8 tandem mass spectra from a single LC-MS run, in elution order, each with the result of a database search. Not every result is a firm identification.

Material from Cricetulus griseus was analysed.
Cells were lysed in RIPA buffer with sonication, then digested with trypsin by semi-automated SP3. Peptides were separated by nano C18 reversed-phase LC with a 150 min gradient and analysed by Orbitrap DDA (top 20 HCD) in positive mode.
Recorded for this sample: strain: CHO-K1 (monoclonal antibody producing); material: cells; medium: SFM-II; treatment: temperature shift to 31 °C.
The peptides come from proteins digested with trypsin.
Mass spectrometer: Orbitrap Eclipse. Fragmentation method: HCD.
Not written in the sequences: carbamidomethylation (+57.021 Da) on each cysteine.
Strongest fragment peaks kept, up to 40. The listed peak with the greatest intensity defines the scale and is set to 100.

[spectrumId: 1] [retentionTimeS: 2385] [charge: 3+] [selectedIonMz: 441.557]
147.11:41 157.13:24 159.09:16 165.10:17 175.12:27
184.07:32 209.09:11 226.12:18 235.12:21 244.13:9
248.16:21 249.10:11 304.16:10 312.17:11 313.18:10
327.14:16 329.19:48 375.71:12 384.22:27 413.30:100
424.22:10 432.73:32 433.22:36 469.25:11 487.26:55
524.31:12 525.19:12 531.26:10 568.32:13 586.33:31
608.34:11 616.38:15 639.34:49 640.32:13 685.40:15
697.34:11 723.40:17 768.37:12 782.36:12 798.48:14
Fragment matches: 487.26 is y5 | 329.19 is y3 | 586.33 is y6 | 175.12 is y1 | 165.10 is y3^2+ | 685.40 is y7 | 798.48 is y8 | 568.32 is y6-H2O | 525.19 is b4 | 312.17 is y3-NH3 | 469.25 is y5-H2O
Potential peptides:
#1 NCP[+15.9949]HIVVGTPGR | 0.40
#2 NCPH[+15.9949]IVVGTPGR | 0.30
The peaks do not settle the modification site.
Precursor neutral mass: 1321.649 Da

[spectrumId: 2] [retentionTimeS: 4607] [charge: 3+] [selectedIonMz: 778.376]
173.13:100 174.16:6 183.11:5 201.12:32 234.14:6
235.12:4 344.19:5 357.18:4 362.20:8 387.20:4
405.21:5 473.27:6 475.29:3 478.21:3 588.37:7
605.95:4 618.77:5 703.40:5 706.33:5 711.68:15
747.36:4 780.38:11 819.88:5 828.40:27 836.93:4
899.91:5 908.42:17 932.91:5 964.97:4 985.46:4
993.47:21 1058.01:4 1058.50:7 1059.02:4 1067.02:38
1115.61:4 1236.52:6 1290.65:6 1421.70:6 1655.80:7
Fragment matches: 173.13 is a2 | 1067.02 is y18^2+ | 201.12 is b2 | 828.40 is y14^2+ | 993.47 is y17^2+ | 908.42 is y15^2+ | 711.68 is y18^3+ | 362.20 is y3 | 1058.50 is y18-NH3^2+ | 1655.80 is y14 | 588.37 is y5 | 1421.70 is y12 | 1290.65 is y11 | 234.14 is y2 | 473.27 is y8^2+ | 183.11 is b2-H2O | 899.91 is y15-NH3^2+ | 405.21 is b4 | 703.40 is y6 | 819.88 is y14-NH3^2+ | 344.19 is y3-H2O | 964.97 is y16^2+ | 387.20 is b4-H2O | 235.12 is int PH | 1058.01 is y18-H2O^2+ | 475.29 is y4 | 478.21 is int FGIC
Potential peptides:
#1 SIFGICPHMTEDNKDLIQSK | 0.99
Elemental formula: C100H161N27O33S2; Backbone bonds with an ion: 13 of 19; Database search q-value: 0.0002; Precursor neutral mass: 2332.106 Da

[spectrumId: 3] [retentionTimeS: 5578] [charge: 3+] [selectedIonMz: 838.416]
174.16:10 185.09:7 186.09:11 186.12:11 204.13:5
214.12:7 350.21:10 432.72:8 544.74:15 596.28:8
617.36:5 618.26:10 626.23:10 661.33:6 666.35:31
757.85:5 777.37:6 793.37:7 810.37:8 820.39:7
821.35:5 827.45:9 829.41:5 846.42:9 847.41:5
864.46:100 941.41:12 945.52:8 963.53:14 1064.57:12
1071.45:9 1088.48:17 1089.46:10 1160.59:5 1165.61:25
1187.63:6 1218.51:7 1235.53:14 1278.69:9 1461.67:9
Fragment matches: 864.46 is y8 | 666.35 is y6 | 1165.61 is y11 | 1088.48 is b11 | 1235.53 is b12 | 963.53 is y9 | 1064.57 is y10 | 941.41 is b10 | 186.12 is y2-H2O | 186.09 is b2 | 1278.69 is y12 | 1071.45 is b11-NH3 | 432.72 is y8^2+ | 945.52 is y9-H2O | 1218.51 is b12-NH3 | 847.41 is y8-NH3 | 204.13 is y2
Potential peptides:
#1 NAGPNTNGSQFFITTVPTPHLDGK | 0.90
Elemental formula: C111H169N31O36; Backbone bonds with an ion: 10 of 23; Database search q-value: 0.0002; Precursor neutral mass: 2512.226 Da

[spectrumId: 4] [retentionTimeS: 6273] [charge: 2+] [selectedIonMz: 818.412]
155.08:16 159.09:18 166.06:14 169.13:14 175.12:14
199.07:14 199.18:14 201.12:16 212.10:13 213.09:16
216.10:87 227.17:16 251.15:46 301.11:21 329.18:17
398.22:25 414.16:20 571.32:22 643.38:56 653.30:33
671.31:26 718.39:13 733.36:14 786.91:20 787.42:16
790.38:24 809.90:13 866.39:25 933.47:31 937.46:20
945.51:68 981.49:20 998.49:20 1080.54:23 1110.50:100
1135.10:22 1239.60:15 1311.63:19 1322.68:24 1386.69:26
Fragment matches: 933.47 is y8 | 1080.54 is y9 | 571.32 is y5 | 227.17 is b2 | 199.18 is a2 | 175.12 is y1 | 718.39 is y6 | 809.90 is parent-NH3^2+
Potential peptides:
#1 LLEEAFSQFGPIER | 0.85
Elemental formula: C75H114N18O23; Backbone bonds with an ion: 6 of 13; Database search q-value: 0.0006; Precursor neutral mass: 1634.809 Da

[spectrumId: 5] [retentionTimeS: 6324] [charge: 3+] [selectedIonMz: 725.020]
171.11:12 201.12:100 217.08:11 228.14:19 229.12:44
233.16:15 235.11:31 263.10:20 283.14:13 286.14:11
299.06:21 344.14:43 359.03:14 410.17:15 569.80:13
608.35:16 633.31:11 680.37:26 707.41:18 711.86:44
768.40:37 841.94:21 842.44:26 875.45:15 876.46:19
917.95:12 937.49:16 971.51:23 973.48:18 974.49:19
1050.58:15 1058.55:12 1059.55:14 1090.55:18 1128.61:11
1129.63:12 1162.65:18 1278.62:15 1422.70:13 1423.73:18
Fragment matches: 201.12 is a2 | 229.12 is b2 | 711.86 is y13^2+ | 344.14 is b3 | 768.40 is y14^2+ | 235.11 is int YA | 842.44 is y15^2+ M+1 | 680.37 is y6 | 841.94 is y15^2+ | 263.10 is int DF | 937.49 is y8 | 1050.58 is y9 | 410.17 is int DFF | 1422.70 is y13 | 171.11 is int IG | 286.14 is int IGD
Potential peptides:
#1 DLDFFIGDEAIEKPTYATK | 0.90
Elemental formula: C100H149N21O33; Backbone bonds with an ion: 8 of 18; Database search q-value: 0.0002; Precursor neutral mass: 2172.038 Da

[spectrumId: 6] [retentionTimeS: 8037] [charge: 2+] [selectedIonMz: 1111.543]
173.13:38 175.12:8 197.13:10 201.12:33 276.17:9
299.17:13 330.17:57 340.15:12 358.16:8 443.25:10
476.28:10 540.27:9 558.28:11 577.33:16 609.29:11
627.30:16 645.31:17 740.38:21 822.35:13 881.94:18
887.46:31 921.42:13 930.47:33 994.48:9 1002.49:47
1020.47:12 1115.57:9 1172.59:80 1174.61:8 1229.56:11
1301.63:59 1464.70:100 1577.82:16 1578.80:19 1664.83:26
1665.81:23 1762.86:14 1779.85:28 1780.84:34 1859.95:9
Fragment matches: 1464.70 is y12 | 1172.59 is y10 | 1301.63 is y11 | 330.17 is b3 | 1002.49 is y8 | 173.13 is a2 | 1780.84 is y15 M+1 | 201.12 is b2 | 887.46 is y7 | 1779.85 is y15 | 1664.83 is y14 | 645.31 is b6 | 627.30 is b6-H2O | 577.33 is y5 | 558.28 is b5 | 476.28 is y4 | 443.25 is b4 | 276.17 is y2 | 1115.57 is y9 | 540.27 is b5-H2O | 175.12 is y1
Potential peptides:
#1 SIEIDSLYEGIDFYTSITR | 0.99
Elemental formula: C100H152N22O35; Backbone bonds with an ion: 15 of 18; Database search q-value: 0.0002; Precursor neutral mass: 2221.071 Da

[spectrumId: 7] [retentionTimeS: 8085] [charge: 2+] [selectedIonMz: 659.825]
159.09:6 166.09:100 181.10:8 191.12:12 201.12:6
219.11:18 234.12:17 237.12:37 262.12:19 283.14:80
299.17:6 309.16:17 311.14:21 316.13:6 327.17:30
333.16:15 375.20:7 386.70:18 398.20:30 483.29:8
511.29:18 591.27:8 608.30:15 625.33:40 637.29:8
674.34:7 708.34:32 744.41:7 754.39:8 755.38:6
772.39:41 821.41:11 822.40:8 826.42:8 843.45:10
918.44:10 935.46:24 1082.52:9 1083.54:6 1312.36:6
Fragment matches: 166.09 is y1 | 283.14 is a2 | 625.33 is int PTQALN | 237.12 is y2 | 708.34 is b6 | 398.20 is int PTQA | 327.17 is int PTQ | 935.46 is b8 | 311.14 is b2 | 262.12 is int NF | 511.29 is int PTQAL | 219.11 is y2-H2O | 234.12 is int NF-CO | 309.16 is int PTQ-H2O | 333.16 is int NFA | 821.41 is b7 | 918.44 is b8-NH3 | 1082.52 is b9 | 637.29 is b5 | 375.20 is int LNF | 299.17 is int ALN
Potential peptides:
#1 YFPTQALNFAF | 0.99
Elemental formula: C66H87N13O16; Backbone bonds with an ion: 7 of 10; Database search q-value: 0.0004; Precursor neutral mass: 1317.635 Da

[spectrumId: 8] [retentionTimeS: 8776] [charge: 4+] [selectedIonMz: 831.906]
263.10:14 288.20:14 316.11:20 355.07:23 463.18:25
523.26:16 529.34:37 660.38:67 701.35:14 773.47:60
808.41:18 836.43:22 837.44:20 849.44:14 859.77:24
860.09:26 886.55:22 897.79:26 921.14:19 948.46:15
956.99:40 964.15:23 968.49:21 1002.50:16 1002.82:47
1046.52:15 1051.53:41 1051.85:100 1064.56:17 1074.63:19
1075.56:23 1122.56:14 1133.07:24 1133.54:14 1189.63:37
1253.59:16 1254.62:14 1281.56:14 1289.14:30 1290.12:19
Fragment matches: 660.38 is y5 | 773.47 is y6 | 1051.53 is y27^3+ | 956.99 is y16^2+ | 529.34 is y4 | 1289.14 is y22^2+ | 463.18 is int AFDE | 859.77 is y22^3+ | 964.15 is y25^3+ | 886.55 is y7 | 316.11 is int DEA | 921.14 is y24^3+ | 1074.63 is y9 | 1002.50 is y26^3+ | 948.46 is y16-NH3^2+ | 263.10 is int FD | 1281.56 is b12-H2O | 288.20 is y2
Potential peptides:
#1 TAFDEAIAELDTLSEESYKDSTLIMQLLR plus a sodium ion in place of a proton (+21.982 Da), site not determined | 0.40
Precursor neutral mass: 3323.595 Da